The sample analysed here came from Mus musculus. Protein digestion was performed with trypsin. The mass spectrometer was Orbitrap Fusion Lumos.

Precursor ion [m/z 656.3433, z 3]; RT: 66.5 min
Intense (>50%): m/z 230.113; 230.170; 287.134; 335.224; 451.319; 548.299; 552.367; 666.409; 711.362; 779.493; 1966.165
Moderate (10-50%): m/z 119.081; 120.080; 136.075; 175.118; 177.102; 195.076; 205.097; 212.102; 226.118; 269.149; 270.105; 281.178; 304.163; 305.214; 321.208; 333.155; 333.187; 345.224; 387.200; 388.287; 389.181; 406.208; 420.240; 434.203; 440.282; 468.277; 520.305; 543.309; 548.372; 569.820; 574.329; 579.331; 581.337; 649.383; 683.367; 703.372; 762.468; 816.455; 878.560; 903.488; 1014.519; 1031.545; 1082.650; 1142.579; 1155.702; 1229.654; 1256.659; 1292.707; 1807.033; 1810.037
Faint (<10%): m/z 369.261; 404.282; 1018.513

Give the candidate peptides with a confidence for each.
(tmtpro)-DQYPQQSLEQIGTR
Probability correct: 99%

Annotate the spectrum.
175.118 is y1, 333.187 is y3, 574.329 is y5, 703.372 is y6, 816.455 is y7, 903.488 is y8, 1031.545 is y9, 1256.659 is y11, 420.240 is b1, 548.299 is b2, 711.362 is b3, 1014.519 is y9-17, 1142.579 is y10-17, 520.305 is a2, 683.367 is a3, 389.181 is internal QYP, 136.075 is Imm-Y, 305.214 is whole tag

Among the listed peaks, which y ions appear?
y1, y3, y5, y6, y7, y8, y9 and y11.

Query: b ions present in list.
b1, b2 and b3.

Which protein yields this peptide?
Tetratricopeptide repeat protein 17 (Ttc17, E9PVB5), residues 1047 to 1060.

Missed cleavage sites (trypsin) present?
Count: 0.